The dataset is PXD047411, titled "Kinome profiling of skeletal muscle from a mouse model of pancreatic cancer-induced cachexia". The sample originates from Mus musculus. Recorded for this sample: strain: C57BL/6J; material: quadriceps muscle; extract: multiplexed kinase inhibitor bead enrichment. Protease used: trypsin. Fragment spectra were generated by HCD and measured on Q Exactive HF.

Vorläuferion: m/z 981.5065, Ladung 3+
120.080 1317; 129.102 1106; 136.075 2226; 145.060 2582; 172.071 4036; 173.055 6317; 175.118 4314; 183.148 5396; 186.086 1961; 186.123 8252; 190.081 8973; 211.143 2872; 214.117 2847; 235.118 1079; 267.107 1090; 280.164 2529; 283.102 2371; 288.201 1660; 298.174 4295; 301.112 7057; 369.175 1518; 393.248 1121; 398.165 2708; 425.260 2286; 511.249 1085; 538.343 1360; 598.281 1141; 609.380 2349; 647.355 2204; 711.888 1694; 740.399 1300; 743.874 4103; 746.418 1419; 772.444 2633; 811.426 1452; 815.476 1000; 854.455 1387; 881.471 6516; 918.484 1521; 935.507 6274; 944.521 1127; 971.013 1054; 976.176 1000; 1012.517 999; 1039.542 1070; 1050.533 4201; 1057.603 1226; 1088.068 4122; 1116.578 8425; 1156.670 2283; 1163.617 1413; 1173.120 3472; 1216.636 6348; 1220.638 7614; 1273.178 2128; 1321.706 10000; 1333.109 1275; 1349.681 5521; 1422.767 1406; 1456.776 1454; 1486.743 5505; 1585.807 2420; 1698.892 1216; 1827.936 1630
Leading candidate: DGQPLSLGPHIEIVHEGLDYYALHIR
Match confidence: 99%
Mods: none
Chemical formula: C134H204N36O39
Theoretical neutral mass: 2941.5086 Da
Precursor error: -3.7 ppm
Intensity explained: 75%
Cleavages seen: 24 of 25
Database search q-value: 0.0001
Precursor neutral mass: 2941.498 Da
Interpreted peaks: 175.118 y1; 288.201 y2; 425.260 y3; 538.343 y4; 609.380 y5; 772.444 y6; 935.507 y7; 1050.533 y8; 1163.617 y9; 1220.638 y10; 1349.681 y11; 1486.743 y12; 743.874 y12++; 1585.807 y13; 1698.892 y14; 1827.936 y15; 971.013 y16++; 1039.542 y17++; 1088.068 y18++; 1116.578 y19++; 1173.120 y20++; 1216.636 y21++; 1273.178 y22++; 1321.706 y23++; 881.471 y23+++; 173.055 b2; 301.112 b3; 398.165 b4; 511.249 b5; 598.281 b6; 1456.776 b14; 918.484 y7-NH3; 283.102 b3-H2O; 145.060 a2; 183.148 int PL-CO; 186.086 int GQ; 211.143 int PL; 235.118 int PH; 267.107 int HE; 280.164 int PLS-H2O; 298.174 int PLS; 136.075 imm(Y)